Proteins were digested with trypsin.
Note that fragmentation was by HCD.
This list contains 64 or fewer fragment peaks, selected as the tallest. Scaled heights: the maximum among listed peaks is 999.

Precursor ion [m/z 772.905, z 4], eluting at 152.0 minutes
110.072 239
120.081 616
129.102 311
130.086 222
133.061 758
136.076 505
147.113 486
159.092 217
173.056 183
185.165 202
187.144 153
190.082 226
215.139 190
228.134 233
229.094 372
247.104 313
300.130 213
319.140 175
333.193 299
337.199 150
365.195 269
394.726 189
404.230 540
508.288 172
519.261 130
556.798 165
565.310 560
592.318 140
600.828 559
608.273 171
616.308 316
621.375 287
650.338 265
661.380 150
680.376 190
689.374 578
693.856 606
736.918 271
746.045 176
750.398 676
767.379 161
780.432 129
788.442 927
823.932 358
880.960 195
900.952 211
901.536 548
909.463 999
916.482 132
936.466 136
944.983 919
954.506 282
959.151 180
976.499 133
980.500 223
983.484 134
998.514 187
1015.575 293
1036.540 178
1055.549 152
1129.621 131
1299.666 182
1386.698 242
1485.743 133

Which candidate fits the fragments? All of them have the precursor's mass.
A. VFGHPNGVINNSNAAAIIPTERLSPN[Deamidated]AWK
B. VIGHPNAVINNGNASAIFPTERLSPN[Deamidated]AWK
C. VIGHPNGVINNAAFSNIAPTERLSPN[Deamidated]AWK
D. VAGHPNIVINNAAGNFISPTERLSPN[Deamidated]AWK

D fits best. Matches (b and y ions) = 7 for A, 16 for B, 8 for C and 26 for D.

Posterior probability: 99%
Peak identities: 110.072 imm H, 120.081 imm F, 129.102 y1-H2O, 130.086 y1-NH3, 147.113 y1, 159.092 imm W, 228.134 b3, 229.094 int(NN), 300.130 int(NNA), 319.140 int(GNF), 333.193 y2, 337.199 a4, 365.195 b4, 394.726 b8++, 404.230 y3, 508.288 b10++, 519.261 y4, 556.798 b11-NH3++, 565.310 b11++, 592.318 b12-NH3++, 600.828 b12++, 616.308 y5, 650.338 y11++, 661.380 a7, 689.374 b7, 693.856 y12++, 750.398 y13++, 788.442 b8, 823.932 y14++, 880.960 y15++, 900.952 y16-NH3++, 901.536 b9, 909.463 y16++, 936.466 y17-NH3++, 944.983 y17++, 980.500 y18++, 1015.575 b10, 1129.621 b11, 1299.666 y11, 1386.698 y12